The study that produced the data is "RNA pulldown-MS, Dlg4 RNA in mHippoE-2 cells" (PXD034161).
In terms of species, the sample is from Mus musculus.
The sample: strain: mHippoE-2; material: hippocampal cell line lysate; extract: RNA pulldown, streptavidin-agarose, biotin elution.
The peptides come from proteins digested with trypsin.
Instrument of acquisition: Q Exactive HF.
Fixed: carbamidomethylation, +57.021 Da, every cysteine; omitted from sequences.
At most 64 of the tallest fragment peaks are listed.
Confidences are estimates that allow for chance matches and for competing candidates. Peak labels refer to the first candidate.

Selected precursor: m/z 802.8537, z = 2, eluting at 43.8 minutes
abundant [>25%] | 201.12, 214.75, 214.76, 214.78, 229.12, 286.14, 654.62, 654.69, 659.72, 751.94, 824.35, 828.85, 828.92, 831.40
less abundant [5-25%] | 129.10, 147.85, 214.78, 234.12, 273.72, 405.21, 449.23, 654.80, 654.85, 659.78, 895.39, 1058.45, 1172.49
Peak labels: 129.10 (y1-H2O), 201.12 (a2), 229.12 (b2), 286.14 (b3), 449.23 (y4), 824.35 (y8), 831.40 (y9-CH4SO), 895.39 (y9), 1058.45 (y10), 1172.49 (y11)
Possible identities: {"VEGFNYAGM[+15.9949]GNSTNK": 0.99}
Formula: C67H101N19O25S; Monoisotopic mass: 1603.6937 Da; Error: -0.5 ppm; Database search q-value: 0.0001; Protein: ATP-dependent RNA helicase A (Dhx9, O70133); Taxon: Mus musculus; Measured neutral mass: 1603.693 Da; Order taken from the database: V1-E2, G8-N11, S12-K15